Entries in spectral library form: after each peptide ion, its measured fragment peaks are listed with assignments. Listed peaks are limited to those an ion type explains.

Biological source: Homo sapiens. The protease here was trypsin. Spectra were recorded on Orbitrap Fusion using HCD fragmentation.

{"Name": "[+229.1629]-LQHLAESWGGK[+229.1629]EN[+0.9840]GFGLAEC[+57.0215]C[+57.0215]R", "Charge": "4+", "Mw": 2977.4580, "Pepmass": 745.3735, "data": [[110.071, 0.487, "immonium H"], [159.092, 0.131, "immonium W"], [175.119, 0.149, "y(1)"], [230.170, 0.205, "tag ion"], [304.689, 0.866, "b(3)++"], [343.254, 0.067, "b(1)"], [361.231, 0.474, "b(4)++"], [396.750, 0.403, "b(5)++"], [461.271, 0.329, "b(6)++"], [471.313, 0.661, "b(2)"], [495.181, 0.102, "y(3)"], [495.782, 0.252, "b(7)-H2O++"], [504.787, 0.305, "b(7)++"], [580.381, 0.100, "a(3)"], [601.352, 0.075, "internal GGK[+229.1629]E"], [608.372, 1.000, "b(3)"], [624.223, 0.081, "y(4)"], [695.260, 0.213, "y(5)"], [721.457, 0.125, "b(4)"], [741.122, 0.083, "prec-NH3++++"], [792.494, 0.067, "b(5)"], [808.348, 0.060, "y(6)"], [864.407, 0.161, "y(13)++"], [892.917, 0.869, "y(14)++"], [985.956, 0.341, "y(15)++"], [1008.571, 0.066, "b(7)"], [1029.473, 0.403, "y(16)++"], [1069.455, 0.817, "y(9)"], [1084.989, 0.090, "y(17)-H2O++"], [1093.994, 0.385, "y(17)++"], [1129.513, 0.526, "y(18)++"], [1184.481, 0.155, "y(10)"]]}
ID confidence: 99%